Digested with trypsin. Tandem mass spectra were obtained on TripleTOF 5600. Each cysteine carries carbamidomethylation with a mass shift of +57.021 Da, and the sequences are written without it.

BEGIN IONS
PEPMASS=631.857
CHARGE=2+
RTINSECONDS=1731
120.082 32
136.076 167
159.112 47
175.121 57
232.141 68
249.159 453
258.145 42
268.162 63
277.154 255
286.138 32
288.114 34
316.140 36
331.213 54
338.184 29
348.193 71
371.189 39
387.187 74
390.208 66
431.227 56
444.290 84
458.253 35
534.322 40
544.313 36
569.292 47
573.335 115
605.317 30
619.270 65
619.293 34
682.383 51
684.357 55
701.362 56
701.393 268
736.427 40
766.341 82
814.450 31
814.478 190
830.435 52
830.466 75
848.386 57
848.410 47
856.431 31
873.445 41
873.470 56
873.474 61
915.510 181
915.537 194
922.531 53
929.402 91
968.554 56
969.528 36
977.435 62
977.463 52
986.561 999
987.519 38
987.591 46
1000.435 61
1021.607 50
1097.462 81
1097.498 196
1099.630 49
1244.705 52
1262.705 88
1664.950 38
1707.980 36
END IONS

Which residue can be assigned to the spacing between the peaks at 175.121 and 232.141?
Gap: 57.020 | Match: glycine (G) | Residue mass: 57.021

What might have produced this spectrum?
YIATLQEVIGR
Conf.: 0.99
Other contenders: -

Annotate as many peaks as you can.
136.08 → imm. Y
175.12 → y1
232.14 → y2
249.16 → a2
277.15 → b2
348.19 → b3
371.19 → int. LQE
431.23 → b4-18
444.29 → y4
544.31 → b5-18
573.34 → y5
684.36 → y6-17
701.39 → y6
814.48 → y7
915.54 → y8
968.55 → y9-18
969.53 → y9-17
986.56 → y9
1099.63 → y10
1262.71 → prec

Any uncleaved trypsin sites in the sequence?
No, none.